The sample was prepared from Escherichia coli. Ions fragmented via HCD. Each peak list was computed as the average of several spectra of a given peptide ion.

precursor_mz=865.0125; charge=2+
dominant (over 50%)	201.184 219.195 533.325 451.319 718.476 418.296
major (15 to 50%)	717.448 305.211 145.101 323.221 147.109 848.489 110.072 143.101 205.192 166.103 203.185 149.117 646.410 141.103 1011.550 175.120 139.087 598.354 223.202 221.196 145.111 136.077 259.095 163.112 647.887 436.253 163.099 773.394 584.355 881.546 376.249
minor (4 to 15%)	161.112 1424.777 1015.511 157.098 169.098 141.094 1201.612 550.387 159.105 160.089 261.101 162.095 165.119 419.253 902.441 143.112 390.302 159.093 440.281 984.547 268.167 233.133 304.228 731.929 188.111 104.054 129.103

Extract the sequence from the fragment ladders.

With a charge of 2+, the precursor at m/z 865.0125 amounts to 1728.010 Da as a neutral molecule.

y series read C-terminus first; origin at water plus a proton (19.018):
y1 451.319: +432.301 = K(+304.21)
y2 550.387: +99.068 = V
y4 718.476: +168.089 = tentatively A + P, order unknown
y5 881.546: +163.070 = Y
Difference between MH+ and the last y ion: 847.47 = a stretch that the mass alone does not identify

b-ion series, N-terminus onward, starting at 1.007 (a proton):
b1 418.296: +417.289 = L/I with the terminal +304.21
b2 533.325: +115.029 = D
b3 646.410: +113.085 = L/I
b4 717.448: +71.038 = A
b5 848.489: +131.041 = M
b6 1011.550: +163.061 = Y

Sequence with mass gaps: (+304.21)-LDLAMY[168.089]VK(+304.21). Each L may be isoleucine.

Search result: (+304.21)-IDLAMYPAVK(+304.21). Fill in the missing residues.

Gap 168.089 -> PA (168.090)
Calculated mass 1728.011 Da; observed 1728.010 Da.

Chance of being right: 99%
Ion assignments: {"104.05": "immonium M", "136.08": "immonium Y", "268.17": "int. PAV", "305.21": "tag ion", "390.30": "a1", "418.30": "b1", "451.32": "y1", "533.33": "b2", "550.39": "y2", "646.41": "b3", "717.45": "b4", "718.48": "y4", "848.49": "b5", "881.55": "y5", "1011.55": "b6"}